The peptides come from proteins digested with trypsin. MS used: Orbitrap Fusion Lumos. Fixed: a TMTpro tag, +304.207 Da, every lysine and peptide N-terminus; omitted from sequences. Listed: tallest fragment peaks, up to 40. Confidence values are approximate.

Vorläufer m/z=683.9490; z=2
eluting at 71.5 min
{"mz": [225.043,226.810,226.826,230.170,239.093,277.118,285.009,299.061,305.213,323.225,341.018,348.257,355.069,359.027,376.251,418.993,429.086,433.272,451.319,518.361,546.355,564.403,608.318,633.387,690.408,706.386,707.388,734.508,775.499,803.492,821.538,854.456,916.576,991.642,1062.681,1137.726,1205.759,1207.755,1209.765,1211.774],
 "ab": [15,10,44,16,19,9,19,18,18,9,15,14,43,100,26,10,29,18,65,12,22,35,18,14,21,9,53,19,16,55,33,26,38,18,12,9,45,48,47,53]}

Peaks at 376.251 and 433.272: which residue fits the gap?
The match is glycine (G): gap 57.021, residue mass 57.021.

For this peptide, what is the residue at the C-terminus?
K, lysine.

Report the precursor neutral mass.
The calculation (m/z − 1.00728) × 2 returns 1365.883 Da.

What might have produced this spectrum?
AGLSGLIK (0.99)

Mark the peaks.
305.213 whole tag, 348.257 a(1)+, 376.251 b(1)+, 433.272 b(2)+, 451.319 y(1)+, 518.361 a(3)+, 546.355 b(3)+, 564.403 y(2)+, 633.387 b(4)+, 690.408 b(5)+, 734.508 y(4)+, 775.499 a(6)+, 803.492 b(6)+, 821.538 y(5)+, 916.576 b(7)+, 991.642 y(7)+

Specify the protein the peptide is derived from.
Heptosyltransferase (Bd2366, Q6MKM2), residues 69 to 76.

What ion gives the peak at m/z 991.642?
The identity of the m/z 991.642 peak is y(7)+: the last 7 residues (GLSGLIK), charge 1+.

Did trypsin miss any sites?
Missed cleavages: none.